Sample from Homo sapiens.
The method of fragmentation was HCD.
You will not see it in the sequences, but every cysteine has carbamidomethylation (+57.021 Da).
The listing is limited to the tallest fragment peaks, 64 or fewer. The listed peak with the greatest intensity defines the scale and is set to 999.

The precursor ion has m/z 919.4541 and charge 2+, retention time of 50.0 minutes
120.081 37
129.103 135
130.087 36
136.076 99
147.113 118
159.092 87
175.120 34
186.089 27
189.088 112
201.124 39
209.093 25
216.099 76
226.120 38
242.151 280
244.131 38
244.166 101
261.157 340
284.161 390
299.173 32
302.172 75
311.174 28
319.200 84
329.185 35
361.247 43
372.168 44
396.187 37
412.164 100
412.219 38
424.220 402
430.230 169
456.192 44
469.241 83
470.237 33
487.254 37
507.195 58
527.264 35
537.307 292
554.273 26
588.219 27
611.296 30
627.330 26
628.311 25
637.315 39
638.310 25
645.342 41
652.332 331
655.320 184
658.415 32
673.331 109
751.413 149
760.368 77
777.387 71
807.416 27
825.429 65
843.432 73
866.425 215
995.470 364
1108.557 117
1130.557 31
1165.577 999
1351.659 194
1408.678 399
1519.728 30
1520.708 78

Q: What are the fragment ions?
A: y1-H2O = 129.103, y1-NH3 = 130.087, Imm-Y = 136.076, y1 = 147.113, Imm-W = 159.092, QG internal = 186.089, b2 = 189.088, SI internal = 201.124, IQ internal = 242.151, y2-NH3 = 244.131, y2 = 261.157, b3-H2O = 284.161, IQG internal = 299.173, b3 = 302.172, SIQ-H2O internal = 311.174, SIQ internal = 329.185, QGW internal = 372.168, b4-H2O = 412.219, y3 = 424.220, b4 = 430.230, b5-H2O = 469.241, b5 = 487.254, y4 = 537.307, a6 = 645.342, y5 = 652.332, b6-H2O = 655.320, b6 = 673.331, b8-H2O = 825.429, b8 = 843.432, y7 = 866.425, y8 = 995.470, y9 = 1108.557, y10 = 1165.577, y11 = 1351.659, y12 = 1408.678

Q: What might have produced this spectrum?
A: {"TSIQGWGLEDVDLYNK": "secure"}

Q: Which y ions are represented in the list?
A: y1, y2, y3, y4, y5, y7, y8, y9, y10, y11 and y12.

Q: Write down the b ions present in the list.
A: b2, b3, b4, b5, b6 and b8.